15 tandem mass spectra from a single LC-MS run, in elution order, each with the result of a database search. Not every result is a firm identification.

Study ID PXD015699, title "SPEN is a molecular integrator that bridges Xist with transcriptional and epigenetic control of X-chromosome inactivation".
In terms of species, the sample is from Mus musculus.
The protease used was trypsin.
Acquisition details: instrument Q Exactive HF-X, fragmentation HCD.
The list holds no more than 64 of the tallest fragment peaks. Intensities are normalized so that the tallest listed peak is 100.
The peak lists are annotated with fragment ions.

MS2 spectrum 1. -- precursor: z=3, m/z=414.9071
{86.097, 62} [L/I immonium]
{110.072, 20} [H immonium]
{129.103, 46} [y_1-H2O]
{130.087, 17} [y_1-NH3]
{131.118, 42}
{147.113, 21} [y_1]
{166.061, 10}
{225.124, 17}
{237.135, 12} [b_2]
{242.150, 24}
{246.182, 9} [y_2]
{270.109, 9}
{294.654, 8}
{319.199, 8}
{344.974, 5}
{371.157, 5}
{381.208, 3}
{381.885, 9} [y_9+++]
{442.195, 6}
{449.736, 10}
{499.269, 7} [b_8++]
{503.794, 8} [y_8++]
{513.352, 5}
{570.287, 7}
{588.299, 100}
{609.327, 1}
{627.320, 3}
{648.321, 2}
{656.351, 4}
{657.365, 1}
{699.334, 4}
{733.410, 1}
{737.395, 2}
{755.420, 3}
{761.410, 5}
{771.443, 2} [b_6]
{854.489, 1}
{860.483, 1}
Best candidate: VHLQRHPEVK [0.98]

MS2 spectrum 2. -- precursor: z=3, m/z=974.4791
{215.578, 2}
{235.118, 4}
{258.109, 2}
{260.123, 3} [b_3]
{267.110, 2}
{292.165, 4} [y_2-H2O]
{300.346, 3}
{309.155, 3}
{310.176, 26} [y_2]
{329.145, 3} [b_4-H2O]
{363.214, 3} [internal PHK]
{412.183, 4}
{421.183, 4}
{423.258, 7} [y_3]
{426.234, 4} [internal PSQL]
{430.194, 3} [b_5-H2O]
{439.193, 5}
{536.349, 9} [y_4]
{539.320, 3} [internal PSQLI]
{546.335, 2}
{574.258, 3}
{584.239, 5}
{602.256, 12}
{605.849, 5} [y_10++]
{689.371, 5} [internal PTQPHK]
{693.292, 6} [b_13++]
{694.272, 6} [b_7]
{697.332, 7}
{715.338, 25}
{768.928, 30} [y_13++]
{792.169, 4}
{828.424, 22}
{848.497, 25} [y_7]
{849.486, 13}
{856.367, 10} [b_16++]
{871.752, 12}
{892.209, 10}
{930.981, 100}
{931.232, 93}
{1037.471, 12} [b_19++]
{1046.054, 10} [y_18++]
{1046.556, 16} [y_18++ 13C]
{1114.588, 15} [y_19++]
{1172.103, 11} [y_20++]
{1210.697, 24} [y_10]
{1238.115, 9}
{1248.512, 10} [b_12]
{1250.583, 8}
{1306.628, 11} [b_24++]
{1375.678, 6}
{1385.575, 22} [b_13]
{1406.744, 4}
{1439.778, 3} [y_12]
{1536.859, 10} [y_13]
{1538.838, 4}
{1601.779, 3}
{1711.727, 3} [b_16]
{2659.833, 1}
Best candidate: TASSTMDHSTTQHPTQPHKPSQLIYK [0.90]

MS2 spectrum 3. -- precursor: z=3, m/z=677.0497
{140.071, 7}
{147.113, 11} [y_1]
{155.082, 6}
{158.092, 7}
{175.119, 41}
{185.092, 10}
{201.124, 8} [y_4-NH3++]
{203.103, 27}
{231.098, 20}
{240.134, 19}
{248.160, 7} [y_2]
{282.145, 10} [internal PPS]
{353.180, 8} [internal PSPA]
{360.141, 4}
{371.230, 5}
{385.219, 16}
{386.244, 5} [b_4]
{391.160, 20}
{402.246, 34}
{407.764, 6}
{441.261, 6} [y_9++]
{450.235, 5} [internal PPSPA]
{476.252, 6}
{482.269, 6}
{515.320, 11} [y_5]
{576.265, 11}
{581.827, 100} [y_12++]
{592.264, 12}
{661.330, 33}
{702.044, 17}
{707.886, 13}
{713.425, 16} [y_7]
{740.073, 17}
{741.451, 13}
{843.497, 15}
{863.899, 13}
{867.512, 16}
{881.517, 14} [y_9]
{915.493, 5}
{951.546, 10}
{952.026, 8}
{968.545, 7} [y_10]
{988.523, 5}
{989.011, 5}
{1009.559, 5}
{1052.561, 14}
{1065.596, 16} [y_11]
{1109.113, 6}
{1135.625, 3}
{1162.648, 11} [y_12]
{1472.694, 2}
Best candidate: VSKAPSTPVPPSPAPTPGLTK [0.90]

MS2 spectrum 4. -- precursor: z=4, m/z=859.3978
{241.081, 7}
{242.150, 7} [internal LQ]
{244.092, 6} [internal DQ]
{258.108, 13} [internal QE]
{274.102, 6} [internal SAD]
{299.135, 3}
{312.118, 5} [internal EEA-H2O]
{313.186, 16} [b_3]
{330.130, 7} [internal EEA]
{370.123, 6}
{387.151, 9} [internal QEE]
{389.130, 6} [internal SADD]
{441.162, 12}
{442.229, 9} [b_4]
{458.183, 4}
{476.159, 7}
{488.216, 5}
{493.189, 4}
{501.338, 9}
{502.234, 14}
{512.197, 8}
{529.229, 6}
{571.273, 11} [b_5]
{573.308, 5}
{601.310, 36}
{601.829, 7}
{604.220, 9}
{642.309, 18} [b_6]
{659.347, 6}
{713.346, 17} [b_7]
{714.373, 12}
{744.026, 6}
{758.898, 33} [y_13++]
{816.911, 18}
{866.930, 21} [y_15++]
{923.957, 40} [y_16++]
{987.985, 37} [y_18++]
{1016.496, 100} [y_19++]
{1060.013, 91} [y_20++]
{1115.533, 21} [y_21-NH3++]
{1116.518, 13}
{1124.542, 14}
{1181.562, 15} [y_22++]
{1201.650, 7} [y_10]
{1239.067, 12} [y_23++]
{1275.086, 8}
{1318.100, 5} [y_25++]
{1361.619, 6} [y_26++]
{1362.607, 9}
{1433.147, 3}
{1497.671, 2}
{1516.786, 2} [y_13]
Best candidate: ALQEEAASSADDQSGGANTDSLDESMAPNKIRR [0.90]

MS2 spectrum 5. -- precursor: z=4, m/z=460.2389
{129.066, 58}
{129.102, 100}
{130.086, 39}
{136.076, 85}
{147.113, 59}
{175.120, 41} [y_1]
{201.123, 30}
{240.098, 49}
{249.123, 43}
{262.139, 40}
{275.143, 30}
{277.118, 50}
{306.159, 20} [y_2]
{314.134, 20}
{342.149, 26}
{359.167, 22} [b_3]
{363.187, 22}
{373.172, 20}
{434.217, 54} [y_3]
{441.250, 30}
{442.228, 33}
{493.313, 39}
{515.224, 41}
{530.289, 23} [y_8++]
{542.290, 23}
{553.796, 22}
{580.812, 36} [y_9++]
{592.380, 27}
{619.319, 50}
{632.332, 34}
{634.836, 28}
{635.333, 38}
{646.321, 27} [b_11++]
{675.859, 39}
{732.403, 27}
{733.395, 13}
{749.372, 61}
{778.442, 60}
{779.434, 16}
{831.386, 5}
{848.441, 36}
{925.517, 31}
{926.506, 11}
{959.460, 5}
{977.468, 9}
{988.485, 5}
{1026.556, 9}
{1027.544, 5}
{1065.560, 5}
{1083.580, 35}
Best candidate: SDRFATTLRNEIQMR [0.90]
Probably mixed in: QQFEVNGHFFK, charge 3, m/z 460.89; its peaks: 147.113 y_1; 441.250 y_3; 635.333 y_5; 749.372 y_6; 848.441 y_7

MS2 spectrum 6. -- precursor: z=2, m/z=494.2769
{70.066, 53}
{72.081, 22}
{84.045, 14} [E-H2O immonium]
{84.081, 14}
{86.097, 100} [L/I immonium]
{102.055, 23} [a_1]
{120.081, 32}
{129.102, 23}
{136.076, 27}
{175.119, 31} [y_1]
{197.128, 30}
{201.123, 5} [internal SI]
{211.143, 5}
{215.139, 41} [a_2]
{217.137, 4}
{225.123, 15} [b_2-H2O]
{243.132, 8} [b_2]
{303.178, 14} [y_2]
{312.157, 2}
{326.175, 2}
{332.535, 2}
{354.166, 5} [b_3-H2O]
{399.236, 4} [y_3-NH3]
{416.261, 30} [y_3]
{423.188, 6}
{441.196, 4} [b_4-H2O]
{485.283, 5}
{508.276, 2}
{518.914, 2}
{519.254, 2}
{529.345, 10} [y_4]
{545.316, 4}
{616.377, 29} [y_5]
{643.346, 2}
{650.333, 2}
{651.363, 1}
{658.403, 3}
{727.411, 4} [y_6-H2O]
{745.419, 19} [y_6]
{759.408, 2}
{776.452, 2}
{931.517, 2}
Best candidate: ELESILQR [0.99]

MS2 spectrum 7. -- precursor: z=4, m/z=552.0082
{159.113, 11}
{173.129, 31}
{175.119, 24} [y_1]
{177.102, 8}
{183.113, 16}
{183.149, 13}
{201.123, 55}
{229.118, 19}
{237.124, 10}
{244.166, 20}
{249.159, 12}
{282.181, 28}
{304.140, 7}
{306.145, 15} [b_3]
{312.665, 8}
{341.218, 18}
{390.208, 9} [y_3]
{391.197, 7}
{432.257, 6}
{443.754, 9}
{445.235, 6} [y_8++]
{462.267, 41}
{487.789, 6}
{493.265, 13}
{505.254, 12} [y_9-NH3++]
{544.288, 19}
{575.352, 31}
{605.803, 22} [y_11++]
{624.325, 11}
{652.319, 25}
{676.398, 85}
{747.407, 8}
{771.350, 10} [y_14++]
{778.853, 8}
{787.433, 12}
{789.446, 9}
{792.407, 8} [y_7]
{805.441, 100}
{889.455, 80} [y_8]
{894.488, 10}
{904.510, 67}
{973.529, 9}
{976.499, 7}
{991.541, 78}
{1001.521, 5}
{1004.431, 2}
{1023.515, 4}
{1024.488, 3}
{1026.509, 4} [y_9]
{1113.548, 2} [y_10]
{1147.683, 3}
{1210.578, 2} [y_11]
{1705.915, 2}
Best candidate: AAYLNMSEDPSHPSMALNTR [0.90]
Probably mixed in: ISVETISSLR, charge 2, m/z 552.82; its peaks: 201.123 b_2; 462.267 y_4; 575.352 y_5; 676.398 y_6; 805.441 y_7; 904.510 y_8; 991.541 y_9

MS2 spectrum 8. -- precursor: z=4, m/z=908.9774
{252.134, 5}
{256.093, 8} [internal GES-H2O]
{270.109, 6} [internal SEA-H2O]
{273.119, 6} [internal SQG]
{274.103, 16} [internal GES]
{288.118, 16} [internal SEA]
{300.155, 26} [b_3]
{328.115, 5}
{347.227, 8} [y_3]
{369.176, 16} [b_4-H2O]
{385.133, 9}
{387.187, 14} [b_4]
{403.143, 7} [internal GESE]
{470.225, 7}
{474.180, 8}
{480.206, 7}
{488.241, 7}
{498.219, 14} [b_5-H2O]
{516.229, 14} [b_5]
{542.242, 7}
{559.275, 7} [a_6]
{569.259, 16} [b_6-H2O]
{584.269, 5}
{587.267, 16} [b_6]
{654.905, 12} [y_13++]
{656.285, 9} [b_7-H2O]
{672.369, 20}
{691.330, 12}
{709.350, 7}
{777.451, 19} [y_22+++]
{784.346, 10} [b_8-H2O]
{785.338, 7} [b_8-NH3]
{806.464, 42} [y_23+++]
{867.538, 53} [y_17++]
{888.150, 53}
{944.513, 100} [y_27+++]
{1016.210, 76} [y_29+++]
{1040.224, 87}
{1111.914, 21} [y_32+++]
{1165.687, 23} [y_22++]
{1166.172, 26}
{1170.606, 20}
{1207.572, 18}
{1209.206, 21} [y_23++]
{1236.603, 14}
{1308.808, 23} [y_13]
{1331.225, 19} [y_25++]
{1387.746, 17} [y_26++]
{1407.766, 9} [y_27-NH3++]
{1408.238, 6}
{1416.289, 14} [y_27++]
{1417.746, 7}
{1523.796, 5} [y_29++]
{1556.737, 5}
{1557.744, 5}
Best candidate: LGESEASQGIEDSPFQHSPLSKPIVRPAAGSLLSK [0.90]

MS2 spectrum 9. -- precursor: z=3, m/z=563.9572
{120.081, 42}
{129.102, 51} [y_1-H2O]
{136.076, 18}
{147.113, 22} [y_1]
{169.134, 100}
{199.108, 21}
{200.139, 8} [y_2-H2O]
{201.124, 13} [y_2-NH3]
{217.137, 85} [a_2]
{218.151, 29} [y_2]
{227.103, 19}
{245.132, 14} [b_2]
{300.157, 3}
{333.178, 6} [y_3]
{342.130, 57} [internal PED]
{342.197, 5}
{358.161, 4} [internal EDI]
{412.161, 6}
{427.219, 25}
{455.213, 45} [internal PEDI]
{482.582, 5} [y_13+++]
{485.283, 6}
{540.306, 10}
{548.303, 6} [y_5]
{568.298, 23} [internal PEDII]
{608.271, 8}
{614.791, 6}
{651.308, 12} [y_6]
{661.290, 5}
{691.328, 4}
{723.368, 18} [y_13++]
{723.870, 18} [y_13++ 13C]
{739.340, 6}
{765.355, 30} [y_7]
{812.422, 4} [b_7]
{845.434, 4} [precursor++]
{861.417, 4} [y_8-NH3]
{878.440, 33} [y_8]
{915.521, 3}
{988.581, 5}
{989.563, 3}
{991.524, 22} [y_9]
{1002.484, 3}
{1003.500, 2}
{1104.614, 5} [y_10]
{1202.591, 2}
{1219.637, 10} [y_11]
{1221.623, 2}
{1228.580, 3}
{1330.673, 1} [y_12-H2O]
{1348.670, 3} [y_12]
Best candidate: IMPEDIIINCSKDAK [0.99]

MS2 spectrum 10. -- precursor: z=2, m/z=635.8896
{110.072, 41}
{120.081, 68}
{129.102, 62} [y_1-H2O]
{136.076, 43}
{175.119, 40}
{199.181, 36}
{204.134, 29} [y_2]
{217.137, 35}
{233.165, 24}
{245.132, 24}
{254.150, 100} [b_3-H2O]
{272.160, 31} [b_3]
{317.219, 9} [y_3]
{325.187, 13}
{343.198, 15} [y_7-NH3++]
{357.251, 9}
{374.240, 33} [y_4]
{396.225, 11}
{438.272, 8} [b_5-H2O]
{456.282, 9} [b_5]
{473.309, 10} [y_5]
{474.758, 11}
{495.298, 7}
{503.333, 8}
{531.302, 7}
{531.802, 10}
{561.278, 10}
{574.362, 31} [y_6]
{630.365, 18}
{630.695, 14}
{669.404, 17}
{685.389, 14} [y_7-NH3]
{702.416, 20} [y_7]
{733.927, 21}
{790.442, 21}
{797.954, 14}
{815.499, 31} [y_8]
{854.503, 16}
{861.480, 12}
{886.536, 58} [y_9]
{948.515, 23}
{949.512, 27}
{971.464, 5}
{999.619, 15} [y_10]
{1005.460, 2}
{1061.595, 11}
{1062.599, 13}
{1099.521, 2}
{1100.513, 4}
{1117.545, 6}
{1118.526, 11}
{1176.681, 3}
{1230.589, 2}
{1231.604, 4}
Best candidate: GTLIAIQTVGLGK [0.99]
Probably mixed in: IFYHPETTQLMILSASEATVKR, charge 4, m/z 634.59; its peaks: 175.119 y_1; 503.333 y_4; 561.278 b_4; 790.442 y_7; 861.480 y_8; 948.515 y_9; 1061.595 y_10

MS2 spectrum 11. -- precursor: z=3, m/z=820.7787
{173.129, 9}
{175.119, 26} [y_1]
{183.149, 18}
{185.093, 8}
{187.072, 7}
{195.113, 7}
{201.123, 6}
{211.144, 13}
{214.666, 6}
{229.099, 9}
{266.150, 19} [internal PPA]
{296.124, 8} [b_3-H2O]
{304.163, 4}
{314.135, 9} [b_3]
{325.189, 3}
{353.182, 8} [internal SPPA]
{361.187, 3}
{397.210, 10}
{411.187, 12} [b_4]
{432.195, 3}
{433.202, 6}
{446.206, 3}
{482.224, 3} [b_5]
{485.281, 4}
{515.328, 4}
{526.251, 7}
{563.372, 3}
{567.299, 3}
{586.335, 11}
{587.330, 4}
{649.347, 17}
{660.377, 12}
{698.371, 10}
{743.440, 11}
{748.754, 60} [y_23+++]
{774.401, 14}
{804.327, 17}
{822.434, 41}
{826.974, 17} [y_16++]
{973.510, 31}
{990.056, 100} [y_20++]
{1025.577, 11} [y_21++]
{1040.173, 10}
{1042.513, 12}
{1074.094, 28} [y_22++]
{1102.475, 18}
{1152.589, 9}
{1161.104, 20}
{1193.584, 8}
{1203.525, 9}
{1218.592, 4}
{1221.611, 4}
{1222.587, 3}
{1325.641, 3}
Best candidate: (ac)-SSPPAPGTAGPTSPSVALTNLALRR [0.60]

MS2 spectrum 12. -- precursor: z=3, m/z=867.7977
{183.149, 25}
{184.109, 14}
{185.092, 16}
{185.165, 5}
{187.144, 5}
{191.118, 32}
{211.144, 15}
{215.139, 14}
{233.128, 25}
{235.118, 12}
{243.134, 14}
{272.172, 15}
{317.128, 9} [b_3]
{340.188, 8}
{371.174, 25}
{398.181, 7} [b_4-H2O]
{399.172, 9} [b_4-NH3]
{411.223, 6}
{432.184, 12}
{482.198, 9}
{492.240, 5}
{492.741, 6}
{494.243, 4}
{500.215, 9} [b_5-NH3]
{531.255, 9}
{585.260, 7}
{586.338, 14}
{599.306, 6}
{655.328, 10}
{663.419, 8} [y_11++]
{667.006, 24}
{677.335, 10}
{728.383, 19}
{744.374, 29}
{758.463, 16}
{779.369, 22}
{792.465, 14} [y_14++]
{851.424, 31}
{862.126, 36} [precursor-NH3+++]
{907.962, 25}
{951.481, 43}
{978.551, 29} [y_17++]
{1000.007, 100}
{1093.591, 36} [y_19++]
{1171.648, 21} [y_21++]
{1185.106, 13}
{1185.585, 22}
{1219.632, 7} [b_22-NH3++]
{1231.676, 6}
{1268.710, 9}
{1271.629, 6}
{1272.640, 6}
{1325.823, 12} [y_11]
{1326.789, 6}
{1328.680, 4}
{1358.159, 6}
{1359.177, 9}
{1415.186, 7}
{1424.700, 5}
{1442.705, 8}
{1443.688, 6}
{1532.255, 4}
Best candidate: QMGVTEWSVNGSPIDTLREILKK [0.90]

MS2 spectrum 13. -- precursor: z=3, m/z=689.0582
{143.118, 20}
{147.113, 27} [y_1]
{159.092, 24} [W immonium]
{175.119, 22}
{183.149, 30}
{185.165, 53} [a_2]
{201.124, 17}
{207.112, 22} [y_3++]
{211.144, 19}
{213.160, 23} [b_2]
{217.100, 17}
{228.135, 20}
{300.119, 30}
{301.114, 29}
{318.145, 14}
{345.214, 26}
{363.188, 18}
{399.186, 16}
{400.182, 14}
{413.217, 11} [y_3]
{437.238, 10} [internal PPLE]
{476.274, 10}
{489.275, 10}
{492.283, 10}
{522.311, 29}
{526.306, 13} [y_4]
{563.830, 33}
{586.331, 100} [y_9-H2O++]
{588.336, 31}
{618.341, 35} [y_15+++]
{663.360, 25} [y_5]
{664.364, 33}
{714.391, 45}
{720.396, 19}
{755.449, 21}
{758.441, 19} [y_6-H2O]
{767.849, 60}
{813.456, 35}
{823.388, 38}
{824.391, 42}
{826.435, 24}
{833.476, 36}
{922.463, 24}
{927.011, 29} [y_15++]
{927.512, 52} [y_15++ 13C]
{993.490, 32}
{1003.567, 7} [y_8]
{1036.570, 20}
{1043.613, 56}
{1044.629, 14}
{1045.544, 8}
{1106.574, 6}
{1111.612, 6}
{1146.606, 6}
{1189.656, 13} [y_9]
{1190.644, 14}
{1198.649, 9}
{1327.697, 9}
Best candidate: VLPPLEQVWNLLHLEHK [0.90]

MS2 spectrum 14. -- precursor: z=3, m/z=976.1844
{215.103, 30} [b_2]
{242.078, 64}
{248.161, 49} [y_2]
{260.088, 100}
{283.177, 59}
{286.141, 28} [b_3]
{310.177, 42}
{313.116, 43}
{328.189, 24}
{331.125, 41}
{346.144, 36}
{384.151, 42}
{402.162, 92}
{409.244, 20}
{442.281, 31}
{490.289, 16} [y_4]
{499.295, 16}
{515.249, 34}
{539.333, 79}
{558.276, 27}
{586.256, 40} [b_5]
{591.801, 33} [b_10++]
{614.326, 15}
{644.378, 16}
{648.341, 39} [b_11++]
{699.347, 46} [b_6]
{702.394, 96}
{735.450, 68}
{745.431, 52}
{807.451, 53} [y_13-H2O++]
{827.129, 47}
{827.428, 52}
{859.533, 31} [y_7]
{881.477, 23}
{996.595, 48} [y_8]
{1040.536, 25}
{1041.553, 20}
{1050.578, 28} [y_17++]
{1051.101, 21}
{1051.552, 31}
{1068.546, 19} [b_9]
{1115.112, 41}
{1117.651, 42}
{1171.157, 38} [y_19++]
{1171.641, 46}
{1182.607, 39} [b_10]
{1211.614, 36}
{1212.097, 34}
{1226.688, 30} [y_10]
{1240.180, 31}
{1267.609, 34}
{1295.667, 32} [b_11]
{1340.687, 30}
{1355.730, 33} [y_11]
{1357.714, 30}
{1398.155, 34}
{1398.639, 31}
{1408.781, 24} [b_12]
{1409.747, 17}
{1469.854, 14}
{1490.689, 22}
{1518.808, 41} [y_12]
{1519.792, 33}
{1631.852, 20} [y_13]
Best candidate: VDAYHLQLQNLLYEVMHLQKEITK [0.99]

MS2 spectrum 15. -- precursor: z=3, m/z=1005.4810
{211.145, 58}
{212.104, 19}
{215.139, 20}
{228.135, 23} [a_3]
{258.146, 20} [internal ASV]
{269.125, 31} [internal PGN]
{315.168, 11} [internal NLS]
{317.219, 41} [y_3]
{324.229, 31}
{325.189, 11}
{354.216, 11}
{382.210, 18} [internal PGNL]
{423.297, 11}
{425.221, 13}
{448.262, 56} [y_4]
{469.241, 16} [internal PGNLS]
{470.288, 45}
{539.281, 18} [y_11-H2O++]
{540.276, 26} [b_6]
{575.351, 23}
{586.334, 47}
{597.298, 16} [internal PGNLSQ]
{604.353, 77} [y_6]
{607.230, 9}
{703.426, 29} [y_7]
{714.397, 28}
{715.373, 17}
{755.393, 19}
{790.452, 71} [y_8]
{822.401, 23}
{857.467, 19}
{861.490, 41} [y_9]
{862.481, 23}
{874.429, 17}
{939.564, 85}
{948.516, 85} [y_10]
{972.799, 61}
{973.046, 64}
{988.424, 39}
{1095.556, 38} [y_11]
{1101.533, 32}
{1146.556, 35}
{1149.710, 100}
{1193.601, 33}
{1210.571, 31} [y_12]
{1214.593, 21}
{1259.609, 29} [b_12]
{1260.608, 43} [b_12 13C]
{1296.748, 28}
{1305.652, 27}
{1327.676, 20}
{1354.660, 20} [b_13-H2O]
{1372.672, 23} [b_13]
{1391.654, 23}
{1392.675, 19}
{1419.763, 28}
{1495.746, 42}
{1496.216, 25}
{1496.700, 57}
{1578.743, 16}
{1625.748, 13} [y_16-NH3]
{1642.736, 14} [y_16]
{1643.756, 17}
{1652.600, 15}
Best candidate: ASPGNLSQFEDILFGNNDM(ox)SASVGVMGIK [0.90]